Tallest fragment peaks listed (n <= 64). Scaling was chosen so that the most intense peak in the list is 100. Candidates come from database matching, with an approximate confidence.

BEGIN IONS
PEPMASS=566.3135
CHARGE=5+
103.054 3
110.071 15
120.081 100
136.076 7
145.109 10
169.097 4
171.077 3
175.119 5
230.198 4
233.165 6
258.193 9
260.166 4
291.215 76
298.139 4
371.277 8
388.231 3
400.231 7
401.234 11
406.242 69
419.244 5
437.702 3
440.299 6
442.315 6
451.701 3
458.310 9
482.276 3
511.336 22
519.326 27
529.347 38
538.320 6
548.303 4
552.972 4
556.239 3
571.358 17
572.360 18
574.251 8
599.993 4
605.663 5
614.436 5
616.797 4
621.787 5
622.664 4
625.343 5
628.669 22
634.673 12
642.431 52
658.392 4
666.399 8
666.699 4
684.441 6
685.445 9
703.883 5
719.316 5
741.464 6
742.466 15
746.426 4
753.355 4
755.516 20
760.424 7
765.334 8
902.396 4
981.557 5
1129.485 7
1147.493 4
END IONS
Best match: (itraq4)-LLSALLPAEHC(cam)GIHTGSLFFIDK(itraq4) [secure]
Formula: C125[13C]6H207N31[15N]2O34S
Monoisotopic mass: 2826.5346 Da
Error: -1.2 ppm
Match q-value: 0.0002
Measured neutral mass: 2826.531 Da
Order not fixed by the main ion series: P7-G12, T15-G16, L18-F19
Matched peaks: Imm-F (120.081), y1 (291.215), y2 (406.242), b5 (642.431), b4 (529.347), y3 (519.326), b4-H2O (511.336), b6 (755.516), Imm-H (110.071), b17+++ (634.673), tag ion (145.109), b1 (258.193), b3 (458.310), b2 (371.277), y4 (666.399), b13++ (760.424), b3-H2O (440.299), b12++ (703.883), a5 (614.436), b16+++ (605.663), internal PAE (298.139), internal PA (169.097), a1 (230.198), b14+++ (552.972), y3++ (260.166), y2-H2O (388.231)

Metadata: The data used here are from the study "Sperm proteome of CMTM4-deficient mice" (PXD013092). In terms of species, the sample is from Mus musculus. Enzymatic digestion was performed using trypsin. Acquired on Q Exactive.